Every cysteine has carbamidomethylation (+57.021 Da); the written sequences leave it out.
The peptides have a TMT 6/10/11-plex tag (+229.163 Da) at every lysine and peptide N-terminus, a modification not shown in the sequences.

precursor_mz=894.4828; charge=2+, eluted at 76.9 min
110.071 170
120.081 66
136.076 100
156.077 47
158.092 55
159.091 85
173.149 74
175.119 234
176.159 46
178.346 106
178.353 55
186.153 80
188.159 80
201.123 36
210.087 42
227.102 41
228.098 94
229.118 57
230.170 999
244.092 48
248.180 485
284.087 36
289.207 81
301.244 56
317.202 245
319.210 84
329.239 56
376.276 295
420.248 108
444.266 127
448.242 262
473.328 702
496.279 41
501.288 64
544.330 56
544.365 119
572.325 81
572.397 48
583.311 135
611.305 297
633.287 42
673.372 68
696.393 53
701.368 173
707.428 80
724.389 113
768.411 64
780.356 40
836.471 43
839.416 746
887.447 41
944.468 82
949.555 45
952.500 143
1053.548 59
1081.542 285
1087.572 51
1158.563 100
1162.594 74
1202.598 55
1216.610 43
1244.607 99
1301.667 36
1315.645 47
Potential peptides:
- SMYLDIEYAPK, probability 0.99
Modified residues: only the fixed ones | Calculated mass: 1786.9581 Da | Precursor mass error: -3.9 ppm | Share of listed intensity explained: 61% | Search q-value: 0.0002 | Protein match: Neural cell adhesion molecule 2 (NCAM2, O15394) | Protein positions: 392-402 | Species: Homo sapiens | Measured neutral mass: 1786.951 Da
Fragment matches: 136.08 = Y immonium, 201.12 = internal LD-CO, 229.12 = internal LD, 230.17 = whole tag, 289.21 = a1+, 317.20 = b1+, 376.28 = y1+, 420.25 = a2+, 448.24 = b2+, 473.33 = y2+, 544.37 = y3+, 583.31 = a3+, 611.31 = b3+, 696.39 = a4+, 707.43 = y4+, 724.39 = b4+, 836.47 = y5+, 839.42 = b5+, 949.56 = y6+, 952.50 = b6+, 1053.55 = a7+, 1081.54 = b7+, 1216.61 = a8+, 1244.61 = b8+, 1315.65 = b9+

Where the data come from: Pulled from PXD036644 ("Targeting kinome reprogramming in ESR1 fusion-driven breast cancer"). Species in the dataset: Homo sapiens and Mus musculus. The study profiles proteome, phosphoproteome and enriched kinome of estrogen receptor-positive breast cancer patient-derived xenograft tumors, including ESR1 fusion-driven models, to find kinase reprogramming that could be targeted. Tumors were compared in multiplexed TMT experiments with deep fractionation and by targeted kinobead assays. Sample conditions: material: patient-derived xenograft tumor; clinical group: ER-positive breast cancer; fraction: 05. Proteolysis: trypsin. Run on LTQ Orbitrap, fragmented with HCD.